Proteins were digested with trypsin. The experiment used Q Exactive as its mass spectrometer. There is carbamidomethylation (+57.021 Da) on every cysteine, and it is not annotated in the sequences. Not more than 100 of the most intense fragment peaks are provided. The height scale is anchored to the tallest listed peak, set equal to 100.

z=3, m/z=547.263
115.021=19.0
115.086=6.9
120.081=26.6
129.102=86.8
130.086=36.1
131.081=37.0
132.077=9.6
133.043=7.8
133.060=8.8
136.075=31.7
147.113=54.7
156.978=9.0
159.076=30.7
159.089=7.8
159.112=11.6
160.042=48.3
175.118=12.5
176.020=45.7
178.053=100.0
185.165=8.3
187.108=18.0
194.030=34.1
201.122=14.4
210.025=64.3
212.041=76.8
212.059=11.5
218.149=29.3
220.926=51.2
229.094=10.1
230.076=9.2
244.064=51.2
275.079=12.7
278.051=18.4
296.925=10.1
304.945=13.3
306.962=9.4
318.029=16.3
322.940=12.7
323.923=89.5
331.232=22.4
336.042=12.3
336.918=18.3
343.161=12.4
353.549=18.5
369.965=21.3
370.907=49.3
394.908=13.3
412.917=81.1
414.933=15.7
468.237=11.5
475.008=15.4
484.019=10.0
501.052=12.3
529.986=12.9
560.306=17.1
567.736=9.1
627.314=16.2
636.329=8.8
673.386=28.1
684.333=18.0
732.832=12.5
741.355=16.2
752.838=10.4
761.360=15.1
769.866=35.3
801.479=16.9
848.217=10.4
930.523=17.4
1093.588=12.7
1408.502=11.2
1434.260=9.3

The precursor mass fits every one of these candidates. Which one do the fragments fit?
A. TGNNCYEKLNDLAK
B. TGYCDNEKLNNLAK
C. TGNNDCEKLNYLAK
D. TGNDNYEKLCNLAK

Choose A, TGNNCYEKLNDLAK. The b and y ions that match come to 13 for A, 6 for B, 8 for C and 7 for D.

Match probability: 99%
Peak labels:
* 147.113 = y1 +K
* 218.149 = y2 +A
* 331.232 = y3 +L
* 560.306 = y5 +ND
* 673.386 = y6 +L
* 801.479 = y7 +K
* 930.523 = y8 +E
* 1093.588 = y9 +Y
* 627.314 = y10^2+ +C
* 684.333 = y11^2+ +N
* 741.355 = y12^2+ +N
* 769.866 = y13^2+ +G
* 159.076 = b2 +TG
* 129.102 = y1-H2O
* 130.086 = y1-NH3
* 201.122 = y2-NH3
* 761.360 = y13-NH3^2+
* 131.081 = a2
* 343.161 = int(LND)
* 133.043 = immonium C(cam)
* 136.075 = immonium Y